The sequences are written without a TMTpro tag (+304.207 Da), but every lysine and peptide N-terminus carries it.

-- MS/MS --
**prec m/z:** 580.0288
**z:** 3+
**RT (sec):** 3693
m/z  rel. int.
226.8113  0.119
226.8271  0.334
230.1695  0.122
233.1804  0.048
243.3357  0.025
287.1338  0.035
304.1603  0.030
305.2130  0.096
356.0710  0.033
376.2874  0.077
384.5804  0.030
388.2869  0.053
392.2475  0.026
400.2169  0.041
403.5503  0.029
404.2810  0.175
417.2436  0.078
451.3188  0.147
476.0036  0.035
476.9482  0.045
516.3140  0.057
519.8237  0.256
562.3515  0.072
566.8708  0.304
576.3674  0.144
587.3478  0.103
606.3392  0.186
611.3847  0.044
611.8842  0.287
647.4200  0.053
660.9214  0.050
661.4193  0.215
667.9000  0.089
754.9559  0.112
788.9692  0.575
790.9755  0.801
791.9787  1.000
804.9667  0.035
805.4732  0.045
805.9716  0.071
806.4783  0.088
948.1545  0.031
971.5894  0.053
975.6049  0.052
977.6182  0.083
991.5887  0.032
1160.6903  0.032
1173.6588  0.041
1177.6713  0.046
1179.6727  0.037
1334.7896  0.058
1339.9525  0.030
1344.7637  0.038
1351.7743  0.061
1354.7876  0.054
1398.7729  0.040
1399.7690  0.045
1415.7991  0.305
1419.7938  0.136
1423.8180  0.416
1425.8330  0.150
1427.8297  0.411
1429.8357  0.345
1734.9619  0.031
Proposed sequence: VSDKIAVIER
How sure: 99%
Mods: only the fixed ones
Elemental formula: C65[13C]14H138N16[15N]4O22
Share of listed intensity explained: 26%
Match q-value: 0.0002
Organism: Bdellovibrio bacteriovorus
Precursor neutral mass: 1737.065 Da
Order not shown by the fragments: S2-D3, E9-R10
Labelled peaks: y2 at 304.1603, y3 at 417.2436, y4 at 516.3140, y5 at 587.3478, y7 2+ at 566.8708, y9 at 1334.7896, y9 2+ at 667.9000, b1 at 404.2810, b3 at 606.3392, b4 2+ at 519.8237, b5 2+ at 576.3674, b6 2+ at 611.8842, b7 2+ at 661.4193, y2-NH3 at 287.1338, y3-NH3 at 400.2169, a1 at 376.2874, whole tag at 305.2130

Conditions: The sample was obtained from Bdellovibrio bacteriovorus HD100. Conditions of this sample: strain: HD100 and K-12 MG1655; material: cell pellet; genotype: wild type; medium: Ca/HEPES buffer. Protease used: trypsin. MS/MS acquired on Orbitrap Fusion Lumos.